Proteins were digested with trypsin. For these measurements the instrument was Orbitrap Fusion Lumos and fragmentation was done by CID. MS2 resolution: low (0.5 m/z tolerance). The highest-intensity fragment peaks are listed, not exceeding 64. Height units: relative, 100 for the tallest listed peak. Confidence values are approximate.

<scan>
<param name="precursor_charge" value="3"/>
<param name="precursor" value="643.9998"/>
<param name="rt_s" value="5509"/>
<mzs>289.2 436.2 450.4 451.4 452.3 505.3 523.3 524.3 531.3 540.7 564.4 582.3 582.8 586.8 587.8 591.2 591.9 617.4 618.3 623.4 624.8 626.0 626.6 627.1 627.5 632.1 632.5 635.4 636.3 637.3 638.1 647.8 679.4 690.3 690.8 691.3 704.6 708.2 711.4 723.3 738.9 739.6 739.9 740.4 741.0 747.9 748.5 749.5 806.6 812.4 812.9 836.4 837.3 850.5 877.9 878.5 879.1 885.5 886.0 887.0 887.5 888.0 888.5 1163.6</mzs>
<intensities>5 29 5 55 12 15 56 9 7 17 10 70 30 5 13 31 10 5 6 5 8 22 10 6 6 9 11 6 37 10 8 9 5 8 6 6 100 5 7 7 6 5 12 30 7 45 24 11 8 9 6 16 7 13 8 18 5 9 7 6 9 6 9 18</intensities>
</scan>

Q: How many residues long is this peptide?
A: It contains 14 residues.

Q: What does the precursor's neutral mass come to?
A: In daltons, 1928.978, from (m/z − 1.00728) × 3.

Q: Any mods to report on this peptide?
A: Yes. Modification entry: a TMTpro tag on the N-terminus.

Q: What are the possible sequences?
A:
- [+304.2071]-LSDEEMATILSFNR (99%)

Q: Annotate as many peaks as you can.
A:
704.6 b10^2
582.3 b8-18^2 or y10-18^2
523.3 y4
747.9 b11^2
636.3 y5
591.2 y10^2 or b8^2
436.2 y3
878.5 b5
1163.6 b8-18 or y10-18
540.7 b7^2
505.3 b2 or y4-18
850.5 y7
749.5 y6 or b4
637.3 y5+i
647.8 b9^2
812.4 b12-18^2
524.3 y4+i
638.1 prec-18^3
738.9 b11-18^2
618.3 y5-18
289.2 y2

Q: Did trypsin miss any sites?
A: Zero.